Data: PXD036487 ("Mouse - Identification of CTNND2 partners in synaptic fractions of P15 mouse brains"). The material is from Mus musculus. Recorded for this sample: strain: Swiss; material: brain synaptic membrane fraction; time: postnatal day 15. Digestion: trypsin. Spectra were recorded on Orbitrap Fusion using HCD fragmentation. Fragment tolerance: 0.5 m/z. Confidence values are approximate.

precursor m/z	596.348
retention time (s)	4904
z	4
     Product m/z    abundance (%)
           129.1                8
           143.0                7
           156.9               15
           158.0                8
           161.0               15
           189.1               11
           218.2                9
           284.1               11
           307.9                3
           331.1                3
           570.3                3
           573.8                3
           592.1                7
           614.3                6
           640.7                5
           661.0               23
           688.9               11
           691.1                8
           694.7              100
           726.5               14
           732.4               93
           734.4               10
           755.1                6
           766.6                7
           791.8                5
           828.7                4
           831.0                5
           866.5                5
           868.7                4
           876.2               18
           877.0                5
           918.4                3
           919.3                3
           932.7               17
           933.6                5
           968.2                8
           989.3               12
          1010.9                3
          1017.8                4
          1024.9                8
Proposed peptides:
1. STITSREVQTAVRLLLPGELAK | very strong, 99%
Calculated monoisotopic mass: 2381.3642 Da
Cleavages seen: 10 of 21
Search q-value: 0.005
Order not fixed by the main ion series: S1-T2, S5-V8, A11-L15, P17-E19, A21-K22
Explained peaks:
mz,ion
129.1,y1-H2O
161.0,a2
189.1,b2
218.2,y2
284.1,b3-H2O
307.9,y6 2+
331.1,y3
592.1,precursor-H2O 4+
614.3,y6
640.7,y12 2+
661.0,y18 3+
691.1,y13 2+
694.7,y19 3+
732.4,y20 3+
755.1,y14 2+
828.7,b15 2+
876.2,b16-H2O 2+